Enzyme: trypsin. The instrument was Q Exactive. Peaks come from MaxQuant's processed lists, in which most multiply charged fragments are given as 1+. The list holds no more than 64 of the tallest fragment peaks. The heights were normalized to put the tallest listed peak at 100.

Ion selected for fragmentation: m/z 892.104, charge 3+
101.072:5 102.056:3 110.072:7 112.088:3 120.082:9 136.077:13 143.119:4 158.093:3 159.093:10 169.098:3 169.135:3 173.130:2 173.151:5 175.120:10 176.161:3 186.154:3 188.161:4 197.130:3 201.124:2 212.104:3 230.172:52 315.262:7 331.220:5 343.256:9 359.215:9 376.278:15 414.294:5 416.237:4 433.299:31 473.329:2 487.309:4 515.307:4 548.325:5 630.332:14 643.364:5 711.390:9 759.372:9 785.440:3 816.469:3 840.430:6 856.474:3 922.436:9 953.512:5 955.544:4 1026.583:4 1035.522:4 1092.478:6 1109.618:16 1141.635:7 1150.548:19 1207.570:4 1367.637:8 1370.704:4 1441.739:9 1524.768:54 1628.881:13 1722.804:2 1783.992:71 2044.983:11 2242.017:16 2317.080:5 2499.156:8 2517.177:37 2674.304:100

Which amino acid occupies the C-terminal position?
It is lysine (K).

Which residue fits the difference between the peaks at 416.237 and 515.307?
The match is valine (V): gap 99.070, residue mass 99.068.

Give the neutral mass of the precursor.
The value is 2673.290 Da, the product of (m/z − 1.00728) and 3.

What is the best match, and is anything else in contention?
(tmt)-EGVDEYIDGWGDRIEYDGK(tmt), near certain

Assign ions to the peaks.
376.278 -> y1; 433.299 -> y2; 548.325 -> y3; 711.390 -> y4; 840.430 -> y5; 953.512 -> y6; 1109.618 -> y7; 1524.768 -> y11; 2044.983 -> y15; 359.215 -> b1; 416.237 -> b2; 515.307 -> b3; 630.332 -> b4; 759.372 -> b5; 922.436 -> b6; 1035.522 -> b7; 1150.548 -> b8; 1207.570 -> b9; 2242.017 -> b17; 331.220 -> a1; 487.309 -> a3; 2674.304 -> precursor; 102.056 -> imm E; 112.088 -> imm R-NH3; 136.077 -> imm Y; 159.093 -> imm W; 230.172 -> whole tag

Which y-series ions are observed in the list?
y1, y2, y3, y4, y5, y6, y7, y11 and y15.

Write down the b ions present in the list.
b1, b2, b3, b4, b5, b6, b7, b8, b9 and b17.

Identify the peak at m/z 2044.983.
The annotation at m/z 2044.983 is y15, which stands for the last 15 residues (EYIDGWGDRIEYDGK), charge 1+.